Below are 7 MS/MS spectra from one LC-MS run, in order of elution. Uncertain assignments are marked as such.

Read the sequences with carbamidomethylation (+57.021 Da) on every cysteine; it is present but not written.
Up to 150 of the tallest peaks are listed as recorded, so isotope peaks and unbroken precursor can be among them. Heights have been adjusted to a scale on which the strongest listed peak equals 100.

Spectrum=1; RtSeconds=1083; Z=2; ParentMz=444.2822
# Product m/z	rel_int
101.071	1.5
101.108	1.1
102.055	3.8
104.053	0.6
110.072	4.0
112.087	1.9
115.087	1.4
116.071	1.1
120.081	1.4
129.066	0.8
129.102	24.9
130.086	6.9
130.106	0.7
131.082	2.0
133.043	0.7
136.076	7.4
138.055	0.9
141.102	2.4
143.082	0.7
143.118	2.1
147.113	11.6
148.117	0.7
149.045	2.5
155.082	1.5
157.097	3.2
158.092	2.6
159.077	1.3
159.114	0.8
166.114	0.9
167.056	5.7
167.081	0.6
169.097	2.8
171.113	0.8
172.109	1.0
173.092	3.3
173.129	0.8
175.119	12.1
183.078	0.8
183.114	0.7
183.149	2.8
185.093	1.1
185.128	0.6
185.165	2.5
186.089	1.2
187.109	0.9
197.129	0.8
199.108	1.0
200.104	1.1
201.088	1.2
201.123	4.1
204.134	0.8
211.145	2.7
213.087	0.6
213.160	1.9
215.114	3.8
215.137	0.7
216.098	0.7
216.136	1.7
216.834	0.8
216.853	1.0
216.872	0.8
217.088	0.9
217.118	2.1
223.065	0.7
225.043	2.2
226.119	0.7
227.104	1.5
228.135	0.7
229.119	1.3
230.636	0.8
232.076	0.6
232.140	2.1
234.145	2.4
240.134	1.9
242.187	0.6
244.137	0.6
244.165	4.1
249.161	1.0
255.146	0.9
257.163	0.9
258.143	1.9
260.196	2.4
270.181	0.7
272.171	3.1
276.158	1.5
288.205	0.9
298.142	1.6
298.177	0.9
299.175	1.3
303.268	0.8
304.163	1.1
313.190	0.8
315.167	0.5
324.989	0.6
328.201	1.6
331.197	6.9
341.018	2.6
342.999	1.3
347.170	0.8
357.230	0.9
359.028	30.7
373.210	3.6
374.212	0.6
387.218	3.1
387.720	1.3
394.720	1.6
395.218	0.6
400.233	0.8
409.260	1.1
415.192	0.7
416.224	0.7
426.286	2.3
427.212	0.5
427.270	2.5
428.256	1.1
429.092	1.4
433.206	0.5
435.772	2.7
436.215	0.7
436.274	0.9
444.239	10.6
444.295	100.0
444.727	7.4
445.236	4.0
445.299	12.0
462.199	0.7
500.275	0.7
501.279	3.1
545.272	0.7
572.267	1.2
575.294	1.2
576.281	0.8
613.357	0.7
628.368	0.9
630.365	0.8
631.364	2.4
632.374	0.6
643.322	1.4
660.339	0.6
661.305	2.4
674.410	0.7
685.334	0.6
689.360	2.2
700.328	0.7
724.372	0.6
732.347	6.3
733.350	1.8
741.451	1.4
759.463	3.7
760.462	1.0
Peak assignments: -
Top hit: no peptide assigned

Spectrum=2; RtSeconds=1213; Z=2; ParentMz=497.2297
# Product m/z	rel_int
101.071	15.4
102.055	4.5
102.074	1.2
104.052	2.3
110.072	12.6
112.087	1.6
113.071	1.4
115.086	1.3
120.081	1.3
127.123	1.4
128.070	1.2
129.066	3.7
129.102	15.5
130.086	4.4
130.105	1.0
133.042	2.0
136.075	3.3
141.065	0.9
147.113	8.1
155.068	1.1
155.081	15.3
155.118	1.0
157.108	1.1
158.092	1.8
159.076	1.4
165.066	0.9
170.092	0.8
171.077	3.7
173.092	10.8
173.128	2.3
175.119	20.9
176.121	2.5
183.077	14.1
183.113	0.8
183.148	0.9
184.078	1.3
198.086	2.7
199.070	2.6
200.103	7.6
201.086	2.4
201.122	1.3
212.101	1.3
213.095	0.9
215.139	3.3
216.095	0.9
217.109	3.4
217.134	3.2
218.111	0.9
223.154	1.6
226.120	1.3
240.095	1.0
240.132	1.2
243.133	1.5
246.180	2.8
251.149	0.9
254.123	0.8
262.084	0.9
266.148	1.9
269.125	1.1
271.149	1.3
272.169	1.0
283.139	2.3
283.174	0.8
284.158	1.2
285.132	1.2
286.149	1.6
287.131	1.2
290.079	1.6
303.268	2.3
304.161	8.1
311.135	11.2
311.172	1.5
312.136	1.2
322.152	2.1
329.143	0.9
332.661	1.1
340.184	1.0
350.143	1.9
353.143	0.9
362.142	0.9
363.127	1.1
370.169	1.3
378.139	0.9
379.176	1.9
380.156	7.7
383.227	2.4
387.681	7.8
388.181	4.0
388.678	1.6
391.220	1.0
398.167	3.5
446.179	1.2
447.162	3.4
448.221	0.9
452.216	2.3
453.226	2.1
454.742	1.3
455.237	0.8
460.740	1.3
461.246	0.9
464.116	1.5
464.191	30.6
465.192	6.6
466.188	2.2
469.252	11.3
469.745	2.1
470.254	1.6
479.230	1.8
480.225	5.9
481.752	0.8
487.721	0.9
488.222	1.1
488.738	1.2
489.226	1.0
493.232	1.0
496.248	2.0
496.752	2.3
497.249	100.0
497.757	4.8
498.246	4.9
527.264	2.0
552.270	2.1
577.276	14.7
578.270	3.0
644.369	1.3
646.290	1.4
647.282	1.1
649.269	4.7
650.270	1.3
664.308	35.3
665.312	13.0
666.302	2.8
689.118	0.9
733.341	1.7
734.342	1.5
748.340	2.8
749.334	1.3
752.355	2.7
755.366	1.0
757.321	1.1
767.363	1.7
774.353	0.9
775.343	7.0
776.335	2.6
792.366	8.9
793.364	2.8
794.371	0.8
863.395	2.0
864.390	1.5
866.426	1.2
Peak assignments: -
Top hit: no reliable match
Seems to contain ions of: EAQSICER (2+, m/z 496.73): 175.119 -> y_1 | 201.086 -> b_2 | 304.161 -> y_2 | 329.143 -> b_3 | 464.191 -> y_3 | 577.276 -> y_4 | 664.308 -> y_5 | 792.366 -> y_6

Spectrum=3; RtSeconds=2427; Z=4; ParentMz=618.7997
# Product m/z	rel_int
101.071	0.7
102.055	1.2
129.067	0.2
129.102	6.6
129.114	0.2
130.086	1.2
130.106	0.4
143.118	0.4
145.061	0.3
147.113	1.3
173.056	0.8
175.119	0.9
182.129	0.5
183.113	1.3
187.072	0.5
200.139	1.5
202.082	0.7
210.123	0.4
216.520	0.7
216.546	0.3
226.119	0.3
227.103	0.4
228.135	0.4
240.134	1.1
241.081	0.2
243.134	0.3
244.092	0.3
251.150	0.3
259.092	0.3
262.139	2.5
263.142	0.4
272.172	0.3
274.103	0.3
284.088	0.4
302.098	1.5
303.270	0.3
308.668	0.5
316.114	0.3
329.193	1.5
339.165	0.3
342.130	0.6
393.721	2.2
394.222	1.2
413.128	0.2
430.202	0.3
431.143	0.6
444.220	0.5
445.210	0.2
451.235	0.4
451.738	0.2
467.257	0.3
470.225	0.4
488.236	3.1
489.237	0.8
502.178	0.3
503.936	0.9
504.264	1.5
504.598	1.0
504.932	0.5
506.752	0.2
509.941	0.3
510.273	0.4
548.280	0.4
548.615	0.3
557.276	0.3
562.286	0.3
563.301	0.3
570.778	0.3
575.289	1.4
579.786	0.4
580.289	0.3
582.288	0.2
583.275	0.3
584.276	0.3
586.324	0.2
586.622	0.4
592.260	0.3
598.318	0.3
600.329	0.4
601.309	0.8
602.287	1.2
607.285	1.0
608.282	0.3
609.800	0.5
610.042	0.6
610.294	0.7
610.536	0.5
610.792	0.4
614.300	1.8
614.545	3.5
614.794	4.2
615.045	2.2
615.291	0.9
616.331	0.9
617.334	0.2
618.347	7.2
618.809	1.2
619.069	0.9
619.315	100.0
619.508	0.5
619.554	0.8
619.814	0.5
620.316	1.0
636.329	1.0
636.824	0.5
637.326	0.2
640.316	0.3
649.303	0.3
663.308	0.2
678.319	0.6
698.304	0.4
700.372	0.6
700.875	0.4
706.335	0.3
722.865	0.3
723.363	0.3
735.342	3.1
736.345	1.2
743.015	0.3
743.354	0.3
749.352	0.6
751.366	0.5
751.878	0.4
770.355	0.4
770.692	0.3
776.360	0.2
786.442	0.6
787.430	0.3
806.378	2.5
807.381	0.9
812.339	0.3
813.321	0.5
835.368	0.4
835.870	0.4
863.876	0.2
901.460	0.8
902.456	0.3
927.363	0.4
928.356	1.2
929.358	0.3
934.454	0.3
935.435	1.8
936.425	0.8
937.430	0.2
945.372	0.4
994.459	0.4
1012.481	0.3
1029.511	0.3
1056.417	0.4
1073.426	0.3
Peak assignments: -
Top hit: unassigned
Seems to contain ions of: DGEEAGAYDGPR (2+, m/z 618.76): 173.056 -> b_2 | 175.119 -> y_1 | 272.172 -> y_2 | 302.098 -> b_3 | 329.193 -> y_3 | 431.143 -> b_4 | 444.220 -> y_4 | 502.178 -> b_5 | 607.285 -> y_5 | 678.319 -> y_6 | 735.342 -> y_7 | 806.378 -> y_8

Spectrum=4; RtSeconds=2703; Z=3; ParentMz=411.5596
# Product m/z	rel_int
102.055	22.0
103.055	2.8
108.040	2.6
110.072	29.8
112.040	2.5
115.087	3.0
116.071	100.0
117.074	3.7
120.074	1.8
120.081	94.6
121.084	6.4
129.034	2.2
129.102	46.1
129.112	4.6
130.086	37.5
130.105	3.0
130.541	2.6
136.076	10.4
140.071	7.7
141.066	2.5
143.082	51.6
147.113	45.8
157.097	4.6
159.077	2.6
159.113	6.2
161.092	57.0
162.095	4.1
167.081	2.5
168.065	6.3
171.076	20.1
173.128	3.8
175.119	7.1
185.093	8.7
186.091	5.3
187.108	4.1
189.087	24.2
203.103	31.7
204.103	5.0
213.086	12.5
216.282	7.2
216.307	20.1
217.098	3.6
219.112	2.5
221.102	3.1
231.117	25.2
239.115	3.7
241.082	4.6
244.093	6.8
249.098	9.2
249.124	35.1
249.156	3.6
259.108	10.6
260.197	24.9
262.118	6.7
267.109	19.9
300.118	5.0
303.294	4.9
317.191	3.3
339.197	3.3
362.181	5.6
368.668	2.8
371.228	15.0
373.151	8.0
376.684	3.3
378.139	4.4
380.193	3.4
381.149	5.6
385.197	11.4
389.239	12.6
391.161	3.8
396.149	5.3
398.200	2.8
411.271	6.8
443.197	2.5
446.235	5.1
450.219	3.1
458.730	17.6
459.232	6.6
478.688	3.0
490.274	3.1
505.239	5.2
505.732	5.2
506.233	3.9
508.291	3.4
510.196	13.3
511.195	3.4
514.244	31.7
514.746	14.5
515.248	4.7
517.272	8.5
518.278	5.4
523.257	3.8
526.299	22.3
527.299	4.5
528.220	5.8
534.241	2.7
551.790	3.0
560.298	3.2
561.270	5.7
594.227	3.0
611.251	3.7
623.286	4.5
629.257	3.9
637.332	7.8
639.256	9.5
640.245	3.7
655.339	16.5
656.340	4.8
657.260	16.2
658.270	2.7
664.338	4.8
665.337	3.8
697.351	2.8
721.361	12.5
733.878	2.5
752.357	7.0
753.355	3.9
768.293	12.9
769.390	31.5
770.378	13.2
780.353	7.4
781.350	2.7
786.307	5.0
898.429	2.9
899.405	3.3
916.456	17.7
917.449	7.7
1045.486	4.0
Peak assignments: -
Top hit: none found
Seems to contain ions of: VGFAEAAR (2+, m/z 410.72): 157.097 -> b_2 | 175.119 -> y_1 | 317.191 -> y_3 | 446.235 -> y_4 | 517.272 -> y_5 | 664.338 -> y_6 | 721.361 -> y_7

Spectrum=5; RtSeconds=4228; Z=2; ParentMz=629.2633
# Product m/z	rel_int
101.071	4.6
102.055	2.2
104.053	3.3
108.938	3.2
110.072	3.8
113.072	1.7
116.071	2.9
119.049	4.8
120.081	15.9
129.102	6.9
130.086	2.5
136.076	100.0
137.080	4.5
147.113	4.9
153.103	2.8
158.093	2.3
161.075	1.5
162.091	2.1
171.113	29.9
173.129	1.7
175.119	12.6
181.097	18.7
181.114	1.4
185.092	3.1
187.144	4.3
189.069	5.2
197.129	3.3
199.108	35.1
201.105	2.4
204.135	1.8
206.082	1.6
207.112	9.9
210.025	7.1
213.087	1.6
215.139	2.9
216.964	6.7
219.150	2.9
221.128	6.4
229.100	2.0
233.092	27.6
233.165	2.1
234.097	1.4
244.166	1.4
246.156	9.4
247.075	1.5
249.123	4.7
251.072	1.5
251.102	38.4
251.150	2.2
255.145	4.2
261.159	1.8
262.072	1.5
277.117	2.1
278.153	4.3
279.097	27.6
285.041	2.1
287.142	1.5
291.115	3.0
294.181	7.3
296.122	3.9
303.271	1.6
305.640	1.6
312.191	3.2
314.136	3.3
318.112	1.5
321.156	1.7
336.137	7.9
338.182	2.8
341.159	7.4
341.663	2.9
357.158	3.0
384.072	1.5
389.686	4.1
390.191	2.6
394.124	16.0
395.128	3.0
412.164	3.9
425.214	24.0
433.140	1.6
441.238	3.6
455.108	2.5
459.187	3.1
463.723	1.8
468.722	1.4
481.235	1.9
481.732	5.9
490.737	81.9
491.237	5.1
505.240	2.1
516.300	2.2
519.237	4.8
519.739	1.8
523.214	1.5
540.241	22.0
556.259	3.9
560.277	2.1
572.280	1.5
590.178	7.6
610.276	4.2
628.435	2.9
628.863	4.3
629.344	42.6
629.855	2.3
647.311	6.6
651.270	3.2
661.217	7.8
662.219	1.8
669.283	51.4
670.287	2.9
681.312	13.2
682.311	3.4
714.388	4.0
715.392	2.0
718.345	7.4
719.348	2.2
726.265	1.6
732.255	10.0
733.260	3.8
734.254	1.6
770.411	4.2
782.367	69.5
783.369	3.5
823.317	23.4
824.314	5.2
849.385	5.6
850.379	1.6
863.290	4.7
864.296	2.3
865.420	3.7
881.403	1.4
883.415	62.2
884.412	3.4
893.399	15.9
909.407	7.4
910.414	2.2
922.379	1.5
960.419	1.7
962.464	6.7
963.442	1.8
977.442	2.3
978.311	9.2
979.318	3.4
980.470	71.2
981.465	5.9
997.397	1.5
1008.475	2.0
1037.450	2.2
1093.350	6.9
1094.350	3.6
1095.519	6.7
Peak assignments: -
Top hit: no peptide assigned

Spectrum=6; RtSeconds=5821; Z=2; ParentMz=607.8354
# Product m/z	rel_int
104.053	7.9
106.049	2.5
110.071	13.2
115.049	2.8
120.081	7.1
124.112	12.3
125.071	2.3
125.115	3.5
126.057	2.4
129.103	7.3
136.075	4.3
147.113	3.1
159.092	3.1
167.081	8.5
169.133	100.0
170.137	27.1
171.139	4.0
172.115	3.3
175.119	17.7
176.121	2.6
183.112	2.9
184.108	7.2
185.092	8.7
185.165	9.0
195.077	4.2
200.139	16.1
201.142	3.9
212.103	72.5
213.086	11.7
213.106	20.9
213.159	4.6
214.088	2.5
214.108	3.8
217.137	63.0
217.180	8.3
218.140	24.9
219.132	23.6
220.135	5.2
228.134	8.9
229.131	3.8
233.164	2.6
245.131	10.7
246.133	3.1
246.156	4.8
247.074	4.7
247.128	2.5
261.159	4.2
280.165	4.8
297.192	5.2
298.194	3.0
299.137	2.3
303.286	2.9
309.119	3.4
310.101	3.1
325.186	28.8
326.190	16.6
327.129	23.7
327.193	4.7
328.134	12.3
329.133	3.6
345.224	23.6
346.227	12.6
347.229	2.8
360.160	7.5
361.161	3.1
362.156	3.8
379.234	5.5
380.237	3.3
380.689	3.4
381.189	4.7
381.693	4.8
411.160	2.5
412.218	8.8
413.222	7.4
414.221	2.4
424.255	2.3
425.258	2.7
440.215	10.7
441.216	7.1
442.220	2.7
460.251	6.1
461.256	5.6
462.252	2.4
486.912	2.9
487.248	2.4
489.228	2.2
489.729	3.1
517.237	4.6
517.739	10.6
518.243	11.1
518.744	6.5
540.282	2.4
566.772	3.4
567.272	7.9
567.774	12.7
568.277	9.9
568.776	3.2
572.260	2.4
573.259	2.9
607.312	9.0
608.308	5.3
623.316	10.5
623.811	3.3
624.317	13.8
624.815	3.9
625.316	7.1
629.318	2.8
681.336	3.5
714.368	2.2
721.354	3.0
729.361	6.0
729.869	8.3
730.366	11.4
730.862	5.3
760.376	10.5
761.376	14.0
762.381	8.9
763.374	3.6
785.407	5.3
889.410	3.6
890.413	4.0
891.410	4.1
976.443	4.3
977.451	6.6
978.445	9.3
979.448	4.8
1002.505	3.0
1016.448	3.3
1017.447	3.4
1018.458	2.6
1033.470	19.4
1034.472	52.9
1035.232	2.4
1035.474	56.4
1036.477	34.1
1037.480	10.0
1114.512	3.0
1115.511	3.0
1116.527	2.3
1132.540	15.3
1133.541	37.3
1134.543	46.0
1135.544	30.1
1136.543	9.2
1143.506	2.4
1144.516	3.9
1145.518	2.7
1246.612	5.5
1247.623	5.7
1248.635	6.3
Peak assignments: -
Top hit: no peptide assigned

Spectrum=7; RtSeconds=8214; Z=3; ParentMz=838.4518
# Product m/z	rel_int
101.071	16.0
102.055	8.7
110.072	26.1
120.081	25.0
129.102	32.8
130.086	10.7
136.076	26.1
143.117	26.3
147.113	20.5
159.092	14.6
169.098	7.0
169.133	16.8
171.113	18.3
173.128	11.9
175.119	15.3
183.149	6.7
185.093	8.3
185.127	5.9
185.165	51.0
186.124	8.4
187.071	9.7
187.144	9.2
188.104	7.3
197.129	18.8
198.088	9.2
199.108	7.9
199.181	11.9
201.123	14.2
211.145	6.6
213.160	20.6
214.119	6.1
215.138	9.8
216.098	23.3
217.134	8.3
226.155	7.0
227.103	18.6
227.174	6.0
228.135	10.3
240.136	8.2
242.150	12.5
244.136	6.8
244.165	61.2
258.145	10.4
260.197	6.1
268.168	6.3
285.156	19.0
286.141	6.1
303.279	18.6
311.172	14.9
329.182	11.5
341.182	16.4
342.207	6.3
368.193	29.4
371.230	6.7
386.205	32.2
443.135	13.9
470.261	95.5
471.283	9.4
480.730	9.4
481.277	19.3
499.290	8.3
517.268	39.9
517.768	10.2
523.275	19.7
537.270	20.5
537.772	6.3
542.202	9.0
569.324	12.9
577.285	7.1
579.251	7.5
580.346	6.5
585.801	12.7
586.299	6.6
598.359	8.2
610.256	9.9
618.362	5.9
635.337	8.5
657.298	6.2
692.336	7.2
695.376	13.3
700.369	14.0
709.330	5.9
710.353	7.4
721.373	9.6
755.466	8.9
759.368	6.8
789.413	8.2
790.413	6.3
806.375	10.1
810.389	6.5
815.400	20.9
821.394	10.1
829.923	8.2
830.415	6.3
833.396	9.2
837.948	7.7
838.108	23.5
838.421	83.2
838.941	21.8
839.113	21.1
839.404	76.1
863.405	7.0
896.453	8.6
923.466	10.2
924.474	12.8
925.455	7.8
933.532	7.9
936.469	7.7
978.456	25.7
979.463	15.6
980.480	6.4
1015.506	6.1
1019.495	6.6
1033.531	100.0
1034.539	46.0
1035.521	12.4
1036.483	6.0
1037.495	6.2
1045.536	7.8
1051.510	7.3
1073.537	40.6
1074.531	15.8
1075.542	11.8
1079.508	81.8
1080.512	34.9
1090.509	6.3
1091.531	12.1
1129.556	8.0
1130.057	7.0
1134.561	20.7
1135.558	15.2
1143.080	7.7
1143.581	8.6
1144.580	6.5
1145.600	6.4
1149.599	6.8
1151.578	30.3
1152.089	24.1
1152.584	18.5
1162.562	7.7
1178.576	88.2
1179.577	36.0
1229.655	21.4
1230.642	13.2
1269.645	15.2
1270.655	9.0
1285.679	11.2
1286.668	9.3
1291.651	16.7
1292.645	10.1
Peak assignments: -
Top hit: unidentified

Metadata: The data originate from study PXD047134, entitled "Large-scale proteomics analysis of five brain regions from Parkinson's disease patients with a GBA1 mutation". This one is from Homo sapiens. Sample details: material: brain tissue; clinical group: idiopathic Parkinson's disease. The proteins had been digested by trypsin. Peptides were fragmented with HCD and the spectra were recorded on Q Exactive HF.